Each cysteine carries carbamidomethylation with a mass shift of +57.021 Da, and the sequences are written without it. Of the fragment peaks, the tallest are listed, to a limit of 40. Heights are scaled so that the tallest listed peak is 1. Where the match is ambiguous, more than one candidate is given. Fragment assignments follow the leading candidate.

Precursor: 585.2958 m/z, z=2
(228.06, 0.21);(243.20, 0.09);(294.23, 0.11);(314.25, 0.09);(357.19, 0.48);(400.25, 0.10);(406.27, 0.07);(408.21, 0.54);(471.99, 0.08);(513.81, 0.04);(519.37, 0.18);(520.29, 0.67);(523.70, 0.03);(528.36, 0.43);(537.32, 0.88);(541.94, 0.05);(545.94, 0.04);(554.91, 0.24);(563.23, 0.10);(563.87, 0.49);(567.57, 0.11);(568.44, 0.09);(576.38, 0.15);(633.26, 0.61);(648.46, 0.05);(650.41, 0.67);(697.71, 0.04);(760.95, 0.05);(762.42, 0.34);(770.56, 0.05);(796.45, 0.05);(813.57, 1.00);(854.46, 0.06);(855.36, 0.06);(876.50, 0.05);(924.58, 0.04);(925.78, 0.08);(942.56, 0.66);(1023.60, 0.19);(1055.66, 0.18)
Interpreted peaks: 228.06 is b2, 294.23 is y2, 357.19 is b3, 408.21 is y3, 471.99 is y7^2, 519.37 is y4-H2O or y8-H2O^2, 520.29 is b4, 528.36 is y8^2, 537.32 is y4, 576.38 is precursor-H2O^2, 633.26 is b5, 650.41 is y5, 762.42 is b6, 796.45 is y6-NH3, 813.57 is y6, 876.50 is b7, 924.58 is y7-H2O, 942.56 is y7, 1023.60 is b8, 1055.66 is y8
Putative peptide: [Carbamyl]-AIEYLENFK [high]
Formula: C54H80N12O17; Precursor mass error: +0.5 ppm; Intensity explained: 80%; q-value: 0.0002; Species: Bacillus subtilis; Neutral mass: 1168.577 Da

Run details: organism=Bacillus subtilis subsp. subtilis str. 168. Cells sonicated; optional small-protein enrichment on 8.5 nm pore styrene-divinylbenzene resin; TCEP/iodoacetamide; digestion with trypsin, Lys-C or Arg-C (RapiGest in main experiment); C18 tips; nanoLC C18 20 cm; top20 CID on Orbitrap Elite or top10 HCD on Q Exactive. Sample details: strain: 168 trp+; material: cells; extract: Lys-C digest; method: LTQ Orbitrap Elite, CID. The enzyme used for digestion was trypsin. Fragmented by CID. Expect fragment mass errors of up to 0.5 m/z.